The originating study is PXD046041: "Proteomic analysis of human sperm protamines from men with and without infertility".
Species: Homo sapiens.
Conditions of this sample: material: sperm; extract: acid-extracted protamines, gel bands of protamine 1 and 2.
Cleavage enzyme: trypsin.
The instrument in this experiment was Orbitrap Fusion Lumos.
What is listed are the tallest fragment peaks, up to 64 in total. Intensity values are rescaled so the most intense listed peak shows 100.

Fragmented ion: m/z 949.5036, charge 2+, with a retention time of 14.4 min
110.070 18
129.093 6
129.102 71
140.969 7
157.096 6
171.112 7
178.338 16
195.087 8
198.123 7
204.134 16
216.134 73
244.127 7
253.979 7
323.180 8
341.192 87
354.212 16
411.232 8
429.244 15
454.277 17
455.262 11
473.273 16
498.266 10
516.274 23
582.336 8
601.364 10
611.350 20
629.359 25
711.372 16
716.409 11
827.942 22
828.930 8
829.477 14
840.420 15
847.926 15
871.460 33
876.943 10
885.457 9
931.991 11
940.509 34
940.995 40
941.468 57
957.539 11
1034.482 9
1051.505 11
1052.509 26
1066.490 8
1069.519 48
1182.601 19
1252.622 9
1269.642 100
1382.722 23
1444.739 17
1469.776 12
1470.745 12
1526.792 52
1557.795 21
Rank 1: GVSKGSISIQTEEQIHGK, 99%
Modified residues: none; Chemical formula: C80H136N24O29; Calculated monoisotopic mass: 1896.9905 Da; Intensity explained: 87%; Bond coverage: 15 of 17
Matched peaks:
204.13 → y2
341.19 → y3
454.28 → y4
582.34 → y5
711.37 → y6
840.42 → y7
941.47 → y8
1069.52 → y9
1182.60 → y10
1269.64 → y11
1382.72 → y12
1469.78 → y13
1526.79 → y14
827.94 → y15++
871.46 → y16++
157.10 → b2
244.13 → b3
429.24 → b5
516.27 → b6
629.36 → b7
829.48 → b9
957.54 → b10
1444.74 → b14
1557.80 → b15
847.93 → b16++
323.18 → y3-H2O
1051.51 → y9-H2O
1052.51 → y9-NH3
1252.62 → y11-NH3
354.21 → b4-H2O
411.23 → b5-H2O
498.27 → b6-H2O
611.35 → b7-H2O
129.10 → a2
216.13 → a3
601.36 → a7
940.51 → prec-H2O++
941.00 → prec-NH3++
195.09 → int(HG)
110.07 → H immonium